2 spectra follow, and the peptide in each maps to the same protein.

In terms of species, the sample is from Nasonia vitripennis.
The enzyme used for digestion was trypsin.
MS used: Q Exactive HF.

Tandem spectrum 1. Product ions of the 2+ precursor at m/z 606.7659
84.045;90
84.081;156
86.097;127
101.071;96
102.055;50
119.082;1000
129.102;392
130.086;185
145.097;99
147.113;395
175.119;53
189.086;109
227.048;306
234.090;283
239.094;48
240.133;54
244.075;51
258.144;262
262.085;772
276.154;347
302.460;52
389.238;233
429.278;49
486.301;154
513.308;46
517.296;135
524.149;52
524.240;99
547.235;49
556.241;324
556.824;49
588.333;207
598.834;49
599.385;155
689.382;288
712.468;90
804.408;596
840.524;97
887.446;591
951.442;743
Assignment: TC[Carbamidomethyl]M[Oxidation]DTAQIEK, 99%
Peak annotations: 262.085 is b2+; 951.442 is y8+; 804.408 is y7+; 887.446 is y8-CH4SO+; 147.113 is y1+; 129.102 is y1-H2O+; 276.154 is y2+; 556.241 is y9++; 689.382 is y6+; 234.090 is a2+; 258.144 is y2-H2O+; 389.238 is y3+; 588.333 is y5+; 130.086 is y1-NH3+; 84.081 is Imm-K-NH3; 517.296 is y4+; 86.097 is Imm-L/I; 524.240 is y9-CH4SO++; 101.071 is Imm-Q; 84.045 is Imm-E-H2O; 524.149 is b4+; 244.075 is b2-H2O+; 102.055 is Imm-E; 547.235 is y9-H2O++

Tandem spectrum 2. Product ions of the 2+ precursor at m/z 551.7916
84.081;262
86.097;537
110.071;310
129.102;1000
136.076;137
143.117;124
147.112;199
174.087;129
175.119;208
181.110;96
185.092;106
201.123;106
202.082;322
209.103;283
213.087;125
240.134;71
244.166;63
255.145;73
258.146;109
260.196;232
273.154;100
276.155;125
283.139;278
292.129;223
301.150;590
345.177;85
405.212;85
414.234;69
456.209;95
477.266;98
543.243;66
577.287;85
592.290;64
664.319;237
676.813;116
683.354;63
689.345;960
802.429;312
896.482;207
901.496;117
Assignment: NSVIPDDKSK, 99%
Peak annotations: 129.102 is y1-H2O+; 689.345 is y6+; 301.150 is b3+; 86.097 is Imm-L/I; 202.082 is b2+; 802.429 is y7+; 283.139 is b3-H2O+; 84.081 is Imm-K-NH3; 147.112 is y1+; 174.087 is a2+; 213.087 is int. PD; 901.496 is y8+; 185.092 is int. PD-CO; 273.154 is a3+; 477.266 is y4+; 456.209 is int. PDDK; 345.177 is y6++; 414.234 is b4+; 543.243 is int. PDDKS; 592.290 is y5+

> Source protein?
Membrane metallo-endopeptidase-like 1 (A0A7M7H6E2).

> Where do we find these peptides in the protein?
NSVIPDDKSK (106-115), TCMDTAQIEK (155-164).

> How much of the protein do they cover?
Residues covered: 20; residues in the protein: 748; coverage: 3%.